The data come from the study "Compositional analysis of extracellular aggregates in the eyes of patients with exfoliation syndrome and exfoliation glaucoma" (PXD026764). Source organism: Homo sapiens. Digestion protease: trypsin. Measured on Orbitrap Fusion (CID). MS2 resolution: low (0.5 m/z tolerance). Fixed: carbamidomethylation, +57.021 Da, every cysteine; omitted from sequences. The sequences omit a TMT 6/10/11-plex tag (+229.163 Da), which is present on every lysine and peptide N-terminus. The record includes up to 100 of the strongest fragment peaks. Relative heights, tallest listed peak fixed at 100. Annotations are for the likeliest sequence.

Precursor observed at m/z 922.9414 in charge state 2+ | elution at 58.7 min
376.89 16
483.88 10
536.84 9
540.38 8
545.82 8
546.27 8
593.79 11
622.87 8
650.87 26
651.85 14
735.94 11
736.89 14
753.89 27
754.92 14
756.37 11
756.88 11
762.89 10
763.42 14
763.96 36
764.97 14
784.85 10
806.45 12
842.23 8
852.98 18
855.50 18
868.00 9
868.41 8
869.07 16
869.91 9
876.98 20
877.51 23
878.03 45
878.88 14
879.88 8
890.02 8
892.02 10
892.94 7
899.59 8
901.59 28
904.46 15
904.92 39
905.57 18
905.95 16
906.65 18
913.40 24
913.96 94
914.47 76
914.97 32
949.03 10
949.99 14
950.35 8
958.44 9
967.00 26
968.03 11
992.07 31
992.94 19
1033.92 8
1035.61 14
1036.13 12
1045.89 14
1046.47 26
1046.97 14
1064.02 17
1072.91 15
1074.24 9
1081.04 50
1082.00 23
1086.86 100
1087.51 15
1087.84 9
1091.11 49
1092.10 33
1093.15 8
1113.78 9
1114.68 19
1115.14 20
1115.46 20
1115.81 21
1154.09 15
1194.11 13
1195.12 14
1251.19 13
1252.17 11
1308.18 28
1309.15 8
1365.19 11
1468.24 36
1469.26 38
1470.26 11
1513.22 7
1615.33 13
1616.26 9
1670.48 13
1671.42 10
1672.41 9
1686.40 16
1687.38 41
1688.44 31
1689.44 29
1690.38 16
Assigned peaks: 753.89 (y6) | 852.98 (y7) | 967.00 (y8) | 483.88 (y8++) | 1081.04 (y9) | 1194.11 (y10) | 1308.18 (y11) | 1468.24 (y12) | 376.89 (b1) | 536.84 (b2) | 650.87 (b3) | 763.96 (b4) | 878.03 (b5) | 992.07 (b6) | 1091.11 (b7) | 1251.19 (b8) | 1365.19 (b9) | 1670.48 (b12) | 736.89 (y6-NH3) | 949.03 (y8-H2O) | 949.99 (y8-NH3) | 1064.02 (y9-NH3) | 622.87 (a3) | 735.94 (y6-H2O or a4) | 913.96 (prec-H2O++) | 914.47 (prec-NH3++) | 651.85 (b3 13C) | 754.92 (y6 13C) | 764.97 (b4 13C) | 878.88 (b5 13C) | 968.03 (y8 13C) | 992.94 (b6 13C) | 1082.00 (y9 13C) | 1092.10 (b7 13C) | 1252.17 (b8 13C) | 1309.15 (y11 13C) | 1469.26 (y12 13C) | 1671.42 (b12 13C)
Leading candidate: FCNINNVCNFASR
Match confidence: near certain
Modifications: only the fixed ones
Formula: C75[13C]4H122N23[15N]O23S2
Precursor error: +1.2 ppm
Matched intensity: 48%
Bonds covered: 10 of 12
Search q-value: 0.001
Precursor neutral mass: 1843.868 Da
Order taken from the database: F10-S12